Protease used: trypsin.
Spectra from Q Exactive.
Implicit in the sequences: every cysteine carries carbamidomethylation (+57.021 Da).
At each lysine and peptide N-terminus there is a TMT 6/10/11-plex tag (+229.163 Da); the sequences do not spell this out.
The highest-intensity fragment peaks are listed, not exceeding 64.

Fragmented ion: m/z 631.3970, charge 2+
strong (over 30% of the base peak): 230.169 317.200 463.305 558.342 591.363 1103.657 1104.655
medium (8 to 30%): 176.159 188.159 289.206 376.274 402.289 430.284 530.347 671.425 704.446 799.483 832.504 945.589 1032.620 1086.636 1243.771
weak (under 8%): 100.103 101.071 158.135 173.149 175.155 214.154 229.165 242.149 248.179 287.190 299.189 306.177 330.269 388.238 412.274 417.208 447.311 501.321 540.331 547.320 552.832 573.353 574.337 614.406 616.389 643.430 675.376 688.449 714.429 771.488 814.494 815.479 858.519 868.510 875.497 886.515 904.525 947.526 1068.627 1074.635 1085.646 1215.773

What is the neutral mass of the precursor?
In daltons, 1260.779, from (m/z − 1.00728) × 2.

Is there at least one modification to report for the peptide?
No modification to report.

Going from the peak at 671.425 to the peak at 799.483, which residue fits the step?
Delta = 128.058; match: glutamine (Q) (residue mass 128.059).

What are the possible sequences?
SLQIQSK 0.99

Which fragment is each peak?
101.071	imm(Q)
214.154	LQ-CO internal
230.169	whole tag
242.149	LQ internal
289.206	a1
317.200	b1
376.274	y1
402.289	a2
412.274	b2-H2O
430.284	b2
463.305	y2
530.347	a3
540.331	b3-H2O
558.342	b3
573.353	y3-H2O
574.337	y3-NH3
591.363	y3
643.430	a4
671.425	b4
704.446	y4
771.488	a5
799.483	b5
814.494	y5-H2O
815.479	y5-NH3
832.504	y5
858.519	a6
868.510	b6-H2O
886.515	b6
945.589	y6

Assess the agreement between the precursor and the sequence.
The mass error is -1.0 ppm, as the calculated m/z is 631.3976.

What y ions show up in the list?
y1, y2, y3, y4, y5 and y6.

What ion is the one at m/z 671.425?
The signal at m/z 671.425 corresponds to b4, namely the first 4 residues (SLQI), charge 1+.